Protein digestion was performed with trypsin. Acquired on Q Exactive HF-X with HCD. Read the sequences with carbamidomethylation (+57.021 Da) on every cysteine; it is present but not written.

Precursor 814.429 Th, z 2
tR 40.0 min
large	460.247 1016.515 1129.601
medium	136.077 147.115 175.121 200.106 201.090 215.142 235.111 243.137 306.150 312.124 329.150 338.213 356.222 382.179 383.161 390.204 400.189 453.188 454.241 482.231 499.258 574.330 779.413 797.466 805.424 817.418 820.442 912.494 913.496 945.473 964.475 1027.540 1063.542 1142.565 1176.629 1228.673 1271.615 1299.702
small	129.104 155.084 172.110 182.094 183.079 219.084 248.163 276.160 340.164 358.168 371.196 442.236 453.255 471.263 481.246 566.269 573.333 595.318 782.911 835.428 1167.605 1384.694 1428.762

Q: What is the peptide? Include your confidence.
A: QAEAVIAQNELANEK (confidence 0.99)

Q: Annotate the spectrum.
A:
- y1, 147.115
- y2, 276.160
- y3, 390.204
- y5, 574.330
- y7, 817.418
- y8, 945.473
- y9, 1016.515
- y10, 1129.601
- y11, 1228.673
- y12, 1299.702
- y13, 1428.762
- b2, 200.106
- b3, 329.150
- b4, 400.189
- b5, 499.258
- y1-18, 129.104
- b2-18, 182.094
- b2-17, 183.079
- b3-17, 312.124
- b4-18, 382.179
- b4-17, 383.161
- b5-18, 481.246
- b5-17, 482.231
- b6-17, 595.318
- a2, 172.110
- a5, 471.263
- p-18(2+), 805.424
- internal-AE, 201.090
- internal-EL-28, 215.142
- internal-EL, 243.137
- internal-AEAV, 371.196
Apparently also in the isolation window: YAAM(+15.99)IVENSESGITK [z=2] - b2 235.111, y2 248.163, b3 306.150, b4 453.188, b5 566.269, y8 835.428, y9 964.475, y10 1063.542, y11 1176.629